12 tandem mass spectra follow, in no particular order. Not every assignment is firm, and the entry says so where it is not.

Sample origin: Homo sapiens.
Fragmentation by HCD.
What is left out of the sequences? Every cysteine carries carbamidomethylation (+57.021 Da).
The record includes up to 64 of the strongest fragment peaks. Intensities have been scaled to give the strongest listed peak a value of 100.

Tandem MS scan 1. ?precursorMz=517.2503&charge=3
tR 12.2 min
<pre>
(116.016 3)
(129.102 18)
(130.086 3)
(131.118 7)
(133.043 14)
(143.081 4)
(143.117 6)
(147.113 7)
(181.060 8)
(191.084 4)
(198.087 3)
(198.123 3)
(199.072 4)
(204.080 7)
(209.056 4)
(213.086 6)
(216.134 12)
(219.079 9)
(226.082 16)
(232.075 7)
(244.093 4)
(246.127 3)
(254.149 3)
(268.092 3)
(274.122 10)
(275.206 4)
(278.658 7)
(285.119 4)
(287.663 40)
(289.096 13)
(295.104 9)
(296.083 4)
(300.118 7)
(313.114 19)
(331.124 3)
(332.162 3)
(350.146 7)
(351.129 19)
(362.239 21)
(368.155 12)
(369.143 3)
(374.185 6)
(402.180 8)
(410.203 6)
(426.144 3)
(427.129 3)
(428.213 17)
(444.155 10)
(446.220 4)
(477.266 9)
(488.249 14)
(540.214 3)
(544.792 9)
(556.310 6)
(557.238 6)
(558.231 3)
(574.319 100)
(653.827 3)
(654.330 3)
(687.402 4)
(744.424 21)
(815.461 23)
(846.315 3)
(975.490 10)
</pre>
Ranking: {"ENSMLCAGIPDSKK": "confident, 99%"}
Residues whose order the peaks leave open: E1-N2
Annotation:
129.102,y(1)-H2O
130.086,y(1)-NH3
133.043,immonium C(cam)
147.113,y(1)
191.084,int. SM-CO
198.123,int. SK-H2O
204.080,int. CA-CO
213.086,int. PD
216.134,int. SK
219.079,int. SM
226.082,b(2)-H2O
232.075,int. CA
244.093,b(2)
246.127,int. LC-CO
274.122,int. LC
275.206,y(2)
278.658,y(5)-H2O 2+
287.663,y(5) 2+
289.096,int. CAG
300.118,int. PDS
313.114,b(3)-H2O
331.124,b(3)
332.162,int. SML
362.239,y(3)
402.180,int. LCAG
428.213,int. PDSK
444.155,b(4)-H2O
477.266,y(4)
488.249,y(9) 2+
544.792,y(10) 2+
556.310,y(5)-H2O
557.238,b(5)-H2O
574.319,y(5)
653.827,y(12) 2+
654.330,y(12) 2+ iso1
687.402,y(6)
744.424,y(7)
815.461,y(8)
846.315,b(8)-NH3
975.490,y(9)

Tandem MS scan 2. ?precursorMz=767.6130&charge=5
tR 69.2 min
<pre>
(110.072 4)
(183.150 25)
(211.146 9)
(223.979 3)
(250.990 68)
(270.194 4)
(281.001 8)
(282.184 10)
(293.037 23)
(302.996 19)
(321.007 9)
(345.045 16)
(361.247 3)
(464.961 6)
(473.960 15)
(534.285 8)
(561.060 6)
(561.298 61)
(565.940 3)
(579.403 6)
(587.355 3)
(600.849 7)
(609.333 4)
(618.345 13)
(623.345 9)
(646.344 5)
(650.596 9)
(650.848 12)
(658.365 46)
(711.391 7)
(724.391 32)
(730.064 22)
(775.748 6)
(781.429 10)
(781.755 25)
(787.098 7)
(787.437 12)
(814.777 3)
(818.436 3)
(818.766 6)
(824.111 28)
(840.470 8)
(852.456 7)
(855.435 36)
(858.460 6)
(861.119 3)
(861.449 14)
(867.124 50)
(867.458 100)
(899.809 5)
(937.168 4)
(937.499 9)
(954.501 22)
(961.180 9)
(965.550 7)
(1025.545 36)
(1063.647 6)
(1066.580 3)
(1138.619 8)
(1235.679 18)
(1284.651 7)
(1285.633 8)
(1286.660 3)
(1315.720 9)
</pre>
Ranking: {"LRPVLPTQSAHDPPAVHLSNGPGQEPIAVMTFDLTK": "confident, 99%"}
Residues whose order the peaks leave open: L1-R2, P3-L5, P6-A10, A15-V16, H17-L18, S19-N20, P22-G23, F32-D33, L34-K36
Annotation:
110.072,immonium H
183.150,int. LP-CO
211.146,int. LP
270.194,b(2)
282.184,int. PIA
361.247,y(3)
561.298,y(10)-NH3 2+
579.403,b(5)
600.849,b(11) 2+
609.333,y(11)-H2O 2+
618.345,y(11) 2+
623.345,y(5)
658.365,b(12) 2+
724.391,y(6)
730.064,b(21) 3+
775.748,y(22) 3+
781.429,b(23) 3+
824.111,b(24) 3+
840.470,b(16) 2+
852.456,y(16) 2+
855.435,y(7)
867.124,b(25) 3+
867.458,b(25) 3+ iso1
937.168,b(27) 3+
937.499,b(27) 3+ iso1
954.501,y(8)
965.550,b(18) 2+
1025.545,y(9)
1063.647,b(10)
1138.619,y(10)
1235.679,y(11)
1315.720,b(12)

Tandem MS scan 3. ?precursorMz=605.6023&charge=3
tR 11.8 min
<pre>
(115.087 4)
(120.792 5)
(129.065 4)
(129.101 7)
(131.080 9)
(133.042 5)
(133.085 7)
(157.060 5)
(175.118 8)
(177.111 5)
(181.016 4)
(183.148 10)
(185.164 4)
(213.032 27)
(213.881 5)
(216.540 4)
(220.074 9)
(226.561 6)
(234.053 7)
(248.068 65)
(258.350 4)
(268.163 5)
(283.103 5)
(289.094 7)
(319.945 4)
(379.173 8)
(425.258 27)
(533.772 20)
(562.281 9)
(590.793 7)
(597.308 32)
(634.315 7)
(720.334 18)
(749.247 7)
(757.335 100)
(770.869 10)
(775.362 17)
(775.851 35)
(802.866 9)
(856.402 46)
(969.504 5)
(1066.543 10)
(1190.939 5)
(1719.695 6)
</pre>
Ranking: {"SCQGDSGGPLVCGDHLR": "confident, 99%"}
Residues whose order the peaks leave open: S1-C2, G4-D5, P9-L10, G13-D14, H15-L16
Annotation:
133.042,immonium C(cam)
175.118,y(1)
220.074,a(2)
248.068,b(2)
268.163,int. GPL
289.094,int. CQ
379.173,y(6) 2+
425.258,y(3)
533.772,y(9) 2+
562.281,y(10) 2+
590.793,y(11) 2+
597.308,y(5)
634.315,y(12) 2+
720.334,y(14) 2+
749.247,b(8)
757.335,y(6)
775.362,y(15)-H2O 2+
775.851,y(15)-NH3 2+
856.402,y(7)
1066.543,y(9)

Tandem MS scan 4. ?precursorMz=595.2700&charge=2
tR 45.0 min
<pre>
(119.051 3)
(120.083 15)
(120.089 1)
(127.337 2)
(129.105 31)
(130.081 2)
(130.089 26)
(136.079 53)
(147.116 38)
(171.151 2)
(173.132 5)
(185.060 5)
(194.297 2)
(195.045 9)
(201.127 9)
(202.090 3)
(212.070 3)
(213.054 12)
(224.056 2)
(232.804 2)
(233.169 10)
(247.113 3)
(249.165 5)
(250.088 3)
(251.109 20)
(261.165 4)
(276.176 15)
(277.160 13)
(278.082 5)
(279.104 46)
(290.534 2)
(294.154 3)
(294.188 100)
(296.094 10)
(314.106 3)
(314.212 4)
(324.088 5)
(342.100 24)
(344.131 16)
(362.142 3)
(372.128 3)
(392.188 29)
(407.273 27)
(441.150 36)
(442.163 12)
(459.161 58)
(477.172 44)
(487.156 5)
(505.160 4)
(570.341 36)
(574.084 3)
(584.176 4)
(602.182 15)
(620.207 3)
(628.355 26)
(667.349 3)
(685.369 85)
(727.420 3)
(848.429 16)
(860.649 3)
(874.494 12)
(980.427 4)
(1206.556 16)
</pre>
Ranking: {"N[Deamidated]PEYDYLFK": "likely, 80%", "NPEYDYLFK isolated at M+1": "unlikely, 5%"}
Deamidation and a 13C precursor both add about 1 Da.
Annotation under the best match:
120.083,immonium F
277.160,y(2)-NH3
407.273,y(3)
667.349,y(5)-H2O
685.369,y(5)
848.429,y(6)

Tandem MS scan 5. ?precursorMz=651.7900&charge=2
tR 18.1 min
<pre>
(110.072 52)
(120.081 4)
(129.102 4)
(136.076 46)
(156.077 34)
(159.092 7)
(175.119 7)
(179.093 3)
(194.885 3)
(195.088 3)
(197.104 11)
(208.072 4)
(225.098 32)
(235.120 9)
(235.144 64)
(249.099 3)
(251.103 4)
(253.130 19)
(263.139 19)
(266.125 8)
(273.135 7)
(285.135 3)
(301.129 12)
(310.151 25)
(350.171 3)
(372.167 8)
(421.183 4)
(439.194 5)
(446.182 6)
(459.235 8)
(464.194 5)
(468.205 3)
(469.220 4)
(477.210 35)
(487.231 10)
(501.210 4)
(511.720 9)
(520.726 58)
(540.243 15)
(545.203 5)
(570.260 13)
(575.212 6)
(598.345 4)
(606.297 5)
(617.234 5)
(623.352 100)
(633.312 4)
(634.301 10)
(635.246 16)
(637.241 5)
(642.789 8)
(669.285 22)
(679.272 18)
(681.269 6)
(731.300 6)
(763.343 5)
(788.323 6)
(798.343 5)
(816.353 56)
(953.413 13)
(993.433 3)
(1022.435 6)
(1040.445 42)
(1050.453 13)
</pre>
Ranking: {"YVSHFETEGPH": "confident, 99%"}
Residues whose order the peaks leave open: none
Annotation:
110.072,immonium H
120.081,immonium F
136.076,immonium Y
156.077,y(1)
197.104,int. SH-CO
225.098,int. SH
235.120,y(2)-H2O
235.144,a(2)
253.130,y(2)
263.139,b(2)
285.135,int. HF
310.151,y(3)
350.171,b(3)
372.167,int. SHF
421.183,y(4)-H2O
439.194,y(4)
459.235,a(4)
468.205,y(8)-H2O 2+
469.220,b(4)-H2O
477.210,y(8) 2+
487.231,b(4)
501.210,int. SHFE
511.720,y(9)-H2O 2+
520.726,y(9) 2+
540.243,y(5)
570.260,y(10) 2+
634.301,b(5)
642.789,parent-H2O 2+
669.285,y(6)
763.343,b(6)
798.343,y(7)-H2O
816.353,y(7)
953.413,y(8)
993.433,b(8)
1022.435,y(9)-H2O
1040.445,y(9)
1050.453,b(9)

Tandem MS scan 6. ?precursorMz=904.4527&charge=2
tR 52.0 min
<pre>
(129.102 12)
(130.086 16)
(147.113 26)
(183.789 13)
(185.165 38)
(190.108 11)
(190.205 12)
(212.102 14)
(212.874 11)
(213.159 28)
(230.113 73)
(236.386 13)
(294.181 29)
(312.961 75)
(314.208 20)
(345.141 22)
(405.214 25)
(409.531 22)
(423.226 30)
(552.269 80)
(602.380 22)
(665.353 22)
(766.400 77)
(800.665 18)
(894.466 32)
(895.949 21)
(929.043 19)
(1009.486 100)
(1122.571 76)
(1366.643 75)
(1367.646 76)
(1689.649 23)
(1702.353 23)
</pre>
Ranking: {"LVTQDELDQTLEEFK": "confident, 99%"}
Residues whose order the peaks leave open: L1-V2, D5-E6
Annotation:
129.102,y(1)-H2O
130.086,y(1)-NH3
147.113,y(1)
185.165,a(2)
212.102,int. TQ-H2O
213.159,b(2)
230.113,int. TQ
294.181,y(2)
314.208,b(3)
345.141,int. TQD
405.214,y(3)-H2O
423.226,y(3)
552.269,y(4)
665.353,y(5)
766.400,y(6)
894.466,y(7)
895.949,parent-NH3 2+
1009.486,y(8)
1122.571,y(9)
1366.643,y(11)
1367.646,y(11) iso1

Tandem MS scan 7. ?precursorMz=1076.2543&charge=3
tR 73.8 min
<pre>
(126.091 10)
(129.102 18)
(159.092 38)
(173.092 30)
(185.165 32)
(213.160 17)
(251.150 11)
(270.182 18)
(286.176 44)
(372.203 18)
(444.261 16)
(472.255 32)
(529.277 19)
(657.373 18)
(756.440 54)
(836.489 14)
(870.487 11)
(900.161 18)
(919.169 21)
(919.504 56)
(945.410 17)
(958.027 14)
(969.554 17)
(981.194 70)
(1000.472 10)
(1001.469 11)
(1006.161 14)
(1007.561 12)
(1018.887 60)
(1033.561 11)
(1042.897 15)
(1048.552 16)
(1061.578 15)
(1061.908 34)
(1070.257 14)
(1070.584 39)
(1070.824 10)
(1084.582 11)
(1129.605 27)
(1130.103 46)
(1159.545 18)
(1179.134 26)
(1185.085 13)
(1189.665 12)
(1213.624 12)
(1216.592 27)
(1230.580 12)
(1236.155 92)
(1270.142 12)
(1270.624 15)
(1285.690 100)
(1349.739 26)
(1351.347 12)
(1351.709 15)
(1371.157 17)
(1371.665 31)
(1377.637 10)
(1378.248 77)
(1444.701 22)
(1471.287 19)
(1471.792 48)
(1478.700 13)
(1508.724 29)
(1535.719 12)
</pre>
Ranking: {"TALWGKVNVDEVGGEALGRLLVVYPWTQR": "confident, 99%"}
Residues whose order the peaks leave open: T1-A2, G13-E15, A16-L20, V22-R29
Annotation:
159.092,immonium W
173.092,b(2)
185.165,int. LV-CO
213.160,int. LV
286.176,b(3)
372.203,int. WGK
444.261,a(4)
472.255,b(4)
529.277,b(5)
657.373,b(6)
756.440,b(7)
836.489,y(14) 2+
870.487,b(8)
958.027,y(17) 2+
969.554,b(9)
981.194,y(26) 3+
1007.561,y(18) 2+
1018.887,y(27) 3+
1033.561,b(20) 2+
1048.552,y(8)
1070.257,parent-H2O 3+
1070.584,parent-NH3 3+
1084.582,b(10)
1129.605,y(20) 2+
1130.103,y(20) 2+ iso1
1179.134,y(21) 2+
1213.624,b(11)
1236.155,y(22) 2+
1285.690,y(23) 2+
1349.739,y(24) 2+
1351.709,b(13)-H2O
1378.248,y(25) 2+
1471.287,y(26) 2+
1471.792,y(26) 2+ iso1

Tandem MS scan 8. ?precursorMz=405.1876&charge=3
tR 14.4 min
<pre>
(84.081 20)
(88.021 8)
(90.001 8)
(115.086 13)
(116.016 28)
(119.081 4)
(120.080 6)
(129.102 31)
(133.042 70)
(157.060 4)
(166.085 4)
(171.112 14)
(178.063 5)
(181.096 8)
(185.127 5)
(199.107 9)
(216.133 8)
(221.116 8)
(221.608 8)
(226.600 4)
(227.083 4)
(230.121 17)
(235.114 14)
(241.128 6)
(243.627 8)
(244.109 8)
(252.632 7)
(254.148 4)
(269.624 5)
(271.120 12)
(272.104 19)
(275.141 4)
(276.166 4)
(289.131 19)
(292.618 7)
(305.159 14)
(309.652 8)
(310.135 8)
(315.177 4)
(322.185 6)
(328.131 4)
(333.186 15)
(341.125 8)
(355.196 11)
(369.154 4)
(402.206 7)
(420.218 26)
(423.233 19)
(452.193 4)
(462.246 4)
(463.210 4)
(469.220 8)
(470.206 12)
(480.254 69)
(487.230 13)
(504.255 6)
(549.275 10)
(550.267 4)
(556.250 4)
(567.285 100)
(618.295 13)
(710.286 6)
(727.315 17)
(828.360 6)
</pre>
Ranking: {"CKPTCSGTRF": "confident, 98%"}
Residues whose order the peaks leave open: C1-K2
Annotation:
84.081,immonium K-NH3
120.080,immonium F
133.042,a(1)
166.085,y(1)
171.112,int. PT-CO
181.096,int. PT-H2O
199.107,int. PT
235.114,b(4)-H2O 2+
271.120,b(2)-H2O
272.104,b(2)-NH3
275.141,y(5)-H2O 2+
289.131,b(2)
305.159,y(2)-NH3
315.177,int. GTR
322.185,y(2)
369.154,b(3)-NH3
402.206,int. SGTR
423.233,y(3)
462.246,y(4)-H2O
463.210,y(8) 2+
469.220,b(4)-H2O
470.206,b(4)-NH3
480.254,y(4)
487.230,b(4)
549.275,y(5)-H2O
567.285,y(5)
710.286,y(6)-NH3
727.315,y(6)
828.360,y(7)

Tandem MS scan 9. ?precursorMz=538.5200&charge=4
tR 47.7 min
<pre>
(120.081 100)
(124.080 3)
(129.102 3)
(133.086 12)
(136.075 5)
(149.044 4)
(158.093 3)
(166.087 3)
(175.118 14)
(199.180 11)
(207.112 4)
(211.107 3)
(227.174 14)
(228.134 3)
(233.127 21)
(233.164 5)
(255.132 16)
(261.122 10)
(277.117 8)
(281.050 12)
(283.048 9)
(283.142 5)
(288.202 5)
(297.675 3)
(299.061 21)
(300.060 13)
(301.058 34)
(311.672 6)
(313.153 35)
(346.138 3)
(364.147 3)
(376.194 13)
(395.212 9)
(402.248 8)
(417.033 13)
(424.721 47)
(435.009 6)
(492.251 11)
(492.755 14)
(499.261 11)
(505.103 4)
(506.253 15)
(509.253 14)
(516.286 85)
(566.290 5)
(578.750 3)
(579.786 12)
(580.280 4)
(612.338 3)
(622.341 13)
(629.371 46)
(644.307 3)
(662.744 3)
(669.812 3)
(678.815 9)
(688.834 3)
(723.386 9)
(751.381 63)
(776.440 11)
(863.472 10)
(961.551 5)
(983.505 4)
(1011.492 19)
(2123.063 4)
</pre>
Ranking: {"RTHNLEPYFESFINNLR isolated at M+1": "probable, 90%"}
Residues whose order the peaks leave open: R1-H3
Annotation:
120.081,immonium F
136.075,immonium Y
158.093,y(1)-NH3
175.118,y(1)
228.134,int. NL
233.127,int. PY-CO
255.132,b(4) 2+
261.122,int. PY
277.117,int. FE
288.202,y(2)
311.672,b(5) 2+
346.138,int. FES-H2O
364.147,int. FES
376.194,b(6) 2+
395.212,b(3)
402.248,y(3)
424.721,b(7) 2+
499.261,y(4)-NH3
506.253,b(8) 2+
509.253,b(4)
516.286,y(4)
579.786,b(9) 2+
612.338,y(5)-NH3
622.341,b(5)
629.371,y(5)
644.307,b(10) 2+
678.815,b(11)-H2O 2+
723.386,a(6)
751.381,b(6)
776.440,y(6)
863.472,y(7)
983.505,a(8)
1011.492,b(8)

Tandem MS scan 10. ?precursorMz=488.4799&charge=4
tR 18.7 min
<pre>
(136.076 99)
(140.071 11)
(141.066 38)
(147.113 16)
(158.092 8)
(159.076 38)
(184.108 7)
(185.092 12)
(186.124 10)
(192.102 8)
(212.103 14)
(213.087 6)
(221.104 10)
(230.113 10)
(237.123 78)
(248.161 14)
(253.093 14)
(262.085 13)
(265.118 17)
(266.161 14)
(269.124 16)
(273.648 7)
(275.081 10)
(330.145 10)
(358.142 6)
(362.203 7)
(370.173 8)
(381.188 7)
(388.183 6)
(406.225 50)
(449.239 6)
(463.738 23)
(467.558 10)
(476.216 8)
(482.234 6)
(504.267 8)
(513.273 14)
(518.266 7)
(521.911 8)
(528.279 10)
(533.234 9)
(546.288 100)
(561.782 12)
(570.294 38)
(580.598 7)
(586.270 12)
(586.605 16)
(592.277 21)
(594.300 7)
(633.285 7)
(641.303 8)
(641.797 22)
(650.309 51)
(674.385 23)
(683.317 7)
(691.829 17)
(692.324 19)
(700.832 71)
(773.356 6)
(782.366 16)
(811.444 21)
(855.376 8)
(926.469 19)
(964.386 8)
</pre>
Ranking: {"GTQTYTCNVN[Deamidated]HKPSNTK": "confident, 99%"}
Residues whose order the peaks leave open: G1-T2, Q3-T4
Annotation:
136.076,immonium Y
141.066,b(2)-H2O
147.113,y(1)
159.076,b(2)
185.092,int. PS
212.103,int. TQ-H2O
230.113,int. TQ
237.123,int. TY-CO
248.161,y(2)
253.093,int. N[Deamidated]H
262.085,int. TC
265.118,int. TY
266.161,int. HK
269.124,b(3)-H2O
273.648,y(5) 2+
275.081,int. CN
362.203,y(3)
370.173,b(4)-H2O
381.188,int. N[Deamidated]HK
388.183,b(4)
406.225,y(7) 2+
449.239,y(4)
463.738,y(8) 2+
467.558,y(12) 3+
504.267,y(9)-H2O 2+
513.273,y(9) 2+
521.911,y(13) 3+
528.279,y(5)-H2O
533.234,b(5)-H2O
546.288,y(5)
561.782,y(10)-NH3 2+
570.294,y(10) 2+
641.303,y(11)-H2O 2+
641.797,y(11)-NH3 2+
650.309,y(11) 2+
674.385,y(6)
691.829,y(12)-H2O 2+
692.324,y(12)-NH3 2+
700.832,y(12) 2+
773.356,y(13)-H2O 2+
782.366,y(13) 2+
811.444,y(7)
926.469,y(8)

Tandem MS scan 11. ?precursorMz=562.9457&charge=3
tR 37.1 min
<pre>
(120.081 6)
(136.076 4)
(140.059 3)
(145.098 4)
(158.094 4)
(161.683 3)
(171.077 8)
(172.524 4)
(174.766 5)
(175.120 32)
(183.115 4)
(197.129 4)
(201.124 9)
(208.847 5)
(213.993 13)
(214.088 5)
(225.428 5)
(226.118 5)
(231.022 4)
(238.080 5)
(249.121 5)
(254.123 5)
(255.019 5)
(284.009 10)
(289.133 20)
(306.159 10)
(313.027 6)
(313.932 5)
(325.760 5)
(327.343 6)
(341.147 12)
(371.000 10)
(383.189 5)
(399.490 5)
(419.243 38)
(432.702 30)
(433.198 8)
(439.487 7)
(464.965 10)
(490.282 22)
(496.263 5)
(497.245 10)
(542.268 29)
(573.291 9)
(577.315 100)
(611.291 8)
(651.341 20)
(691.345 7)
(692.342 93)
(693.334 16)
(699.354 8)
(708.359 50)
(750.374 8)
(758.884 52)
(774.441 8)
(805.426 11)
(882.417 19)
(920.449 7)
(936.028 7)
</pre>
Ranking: {"[Acetyl]-GATNRPQDLDSAIMR": "confident, 99%"}
Residues whose order the peaks leave open: G1-A2, P6-Q7
Annotation:
158.094,y(1)-NH3
171.077,b(2)
175.120,y(1)
226.118,int. PQ
289.133,y(2)-NH3
306.159,y(2)
341.147,int. PQD
419.243,y(3)
432.702,b(8)-H2O 2+
433.198,b(8)-NH3 2+
490.282,y(4)
496.263,int. NRPQ
497.245,int. RPQD
542.268,b(5)
573.291,y(10) 2+
577.315,y(5)
651.341,y(11) 2+
691.345,b(13) 2+
692.342,y(6)
699.354,y(12)-H2O 2+
708.359,y(12) 2+
750.374,y(13)-NH3 2+
758.884,y(13) 2+
805.426,y(7)
882.417,b(8)
920.449,y(8)

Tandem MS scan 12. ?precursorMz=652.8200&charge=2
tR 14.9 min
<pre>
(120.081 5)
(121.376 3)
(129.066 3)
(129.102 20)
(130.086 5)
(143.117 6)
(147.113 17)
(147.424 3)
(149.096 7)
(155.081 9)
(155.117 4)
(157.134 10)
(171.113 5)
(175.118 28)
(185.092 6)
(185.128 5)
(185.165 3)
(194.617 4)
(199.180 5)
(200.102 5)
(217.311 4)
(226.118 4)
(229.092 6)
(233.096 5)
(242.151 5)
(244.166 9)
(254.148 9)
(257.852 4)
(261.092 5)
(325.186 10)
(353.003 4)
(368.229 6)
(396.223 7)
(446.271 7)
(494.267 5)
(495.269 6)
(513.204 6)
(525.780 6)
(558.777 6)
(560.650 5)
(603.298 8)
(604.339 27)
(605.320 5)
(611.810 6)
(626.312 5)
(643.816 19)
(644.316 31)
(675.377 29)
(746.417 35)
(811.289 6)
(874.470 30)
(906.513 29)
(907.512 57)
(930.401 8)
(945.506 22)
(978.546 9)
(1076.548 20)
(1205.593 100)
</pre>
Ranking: {"[Acetyl]-GEMAQAASAAVTR": "confident, 99%"}
Residues whose order the peaks leave open: S8-A9, V11-T12
Annotation:
143.117,int. AV-CO
171.113,int. AV
175.118,y(1)
200.102,int. AQ
233.096,int. EM-CO
242.151,int. AAV
261.092,int. EM
446.271,y(4)
603.298,y(12) 2+
604.339,y(6)
675.377,y(7)
746.417,y(8)
874.470,y(9)
930.401,b(10)
945.506,y(10)
1076.548,y(11)
1205.593,y(12)